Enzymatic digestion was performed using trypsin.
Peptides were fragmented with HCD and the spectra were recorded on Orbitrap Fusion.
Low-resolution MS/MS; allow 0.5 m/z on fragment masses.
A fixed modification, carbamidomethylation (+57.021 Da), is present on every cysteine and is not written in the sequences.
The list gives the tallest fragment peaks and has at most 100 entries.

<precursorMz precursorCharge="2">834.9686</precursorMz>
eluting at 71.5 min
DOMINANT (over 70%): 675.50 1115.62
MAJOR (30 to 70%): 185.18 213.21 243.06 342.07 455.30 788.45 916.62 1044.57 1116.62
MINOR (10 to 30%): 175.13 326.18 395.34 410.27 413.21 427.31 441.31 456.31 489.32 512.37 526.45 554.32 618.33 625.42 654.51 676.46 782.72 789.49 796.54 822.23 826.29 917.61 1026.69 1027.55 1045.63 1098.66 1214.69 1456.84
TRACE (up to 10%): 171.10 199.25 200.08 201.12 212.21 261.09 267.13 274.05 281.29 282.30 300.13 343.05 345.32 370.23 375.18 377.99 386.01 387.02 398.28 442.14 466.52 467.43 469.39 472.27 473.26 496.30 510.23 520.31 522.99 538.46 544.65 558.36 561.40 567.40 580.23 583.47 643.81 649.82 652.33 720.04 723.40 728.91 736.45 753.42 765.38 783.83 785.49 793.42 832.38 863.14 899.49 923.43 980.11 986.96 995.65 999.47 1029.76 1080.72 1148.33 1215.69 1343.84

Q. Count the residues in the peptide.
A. It contains 15 residues.

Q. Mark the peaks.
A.
175.13  y1
375.18  y3
489.32  y4
618.33  y5
675.50  y6
788.45  y7
916.62  y8
1044.57  y9
522.99  y9^2
1115.62  y10
558.36  y10^2
1214.69  y11
1343.84  y12
1456.84  y13
728.91  y13^2
213.21  b2
326.18  b3
455.30  b4
554.32  b5
625.42  b6
753.42  b7
472.27  y4-17
899.49  y8-17
1027.55  y9-17
1098.66  y10-17
736.45  b7-17
185.18  a2
427.31  a4
526.45  a5
826.29  parent-18^2
456.31  b4 iso1
676.46  y6 iso1
789.49  y7 iso1
917.61  y8 iso1
1045.63  y9 iso1
1116.62  y10 iso1
1215.69  y11 iso1

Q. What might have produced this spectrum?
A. LVLEVAQQLGENTVR (confident, 99%)

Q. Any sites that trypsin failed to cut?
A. None were missed.